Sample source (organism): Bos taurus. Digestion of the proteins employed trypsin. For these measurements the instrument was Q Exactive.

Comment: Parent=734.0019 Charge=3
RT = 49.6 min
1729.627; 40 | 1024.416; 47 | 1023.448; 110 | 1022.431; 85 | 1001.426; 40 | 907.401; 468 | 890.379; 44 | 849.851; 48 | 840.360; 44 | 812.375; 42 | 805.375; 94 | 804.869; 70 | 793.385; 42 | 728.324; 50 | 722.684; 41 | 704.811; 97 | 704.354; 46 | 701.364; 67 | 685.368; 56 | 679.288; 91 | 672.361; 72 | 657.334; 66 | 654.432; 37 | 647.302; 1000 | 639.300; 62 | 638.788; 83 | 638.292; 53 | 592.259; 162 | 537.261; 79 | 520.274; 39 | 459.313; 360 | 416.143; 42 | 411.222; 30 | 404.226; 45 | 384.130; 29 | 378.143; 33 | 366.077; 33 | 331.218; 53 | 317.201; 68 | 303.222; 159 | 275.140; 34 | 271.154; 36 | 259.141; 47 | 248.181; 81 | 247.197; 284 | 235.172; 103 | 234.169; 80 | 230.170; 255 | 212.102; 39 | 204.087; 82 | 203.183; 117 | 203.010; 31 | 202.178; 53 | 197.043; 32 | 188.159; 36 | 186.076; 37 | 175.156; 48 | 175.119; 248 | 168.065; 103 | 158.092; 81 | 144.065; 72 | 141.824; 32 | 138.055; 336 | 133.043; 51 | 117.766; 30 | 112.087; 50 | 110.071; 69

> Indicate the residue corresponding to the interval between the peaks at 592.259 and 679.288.
Difference 87.029, in line with serine (S) (residue mass 87.032).

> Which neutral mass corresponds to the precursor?
Applying (m/z − 1.00728) × 3 yields 2198.984 Da.

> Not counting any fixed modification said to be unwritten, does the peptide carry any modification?
Yes, the peptide carries a TMT 6/10/11-plex tag on the N-terminus, carbamidomethylation on C2, deamidation on N6 and carbamidomethylation on C9.

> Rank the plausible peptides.
  (tmt)-SC(cam)DSLN(deam)NRC(cam)EGSSVQTR - 0.99

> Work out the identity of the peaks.
112.087 imm R-NH3
133.043 imm C(cam)
158.092 y1-NH3
175.119 y1
230.170 tag ion
259.141 y2-NH3
317.201 b1
404.226 y3
592.259 b3
638.292 y11-H2O++
638.788 y11-NH3++
647.302 y11++
679.288 b4
704.811 y12++
728.324 precursor-NH3+++
804.869 y14++
805.375 y14++ iso1
840.360 b13-H2O++
890.379 b6-NH3
907.401 b6
1023.448 y9

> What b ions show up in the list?
b1, b3, b4 and b6.

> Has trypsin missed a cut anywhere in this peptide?
Missed after R8; count 1.

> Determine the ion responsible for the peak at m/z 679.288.
m/z 679.288, ion b4, the first 4 residues (SCDS), charge 1+.

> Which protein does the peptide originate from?
Thrombospondin-1 (THBS1, Q28178), residues 405 to 421; it is shared, with other genes numbering 1.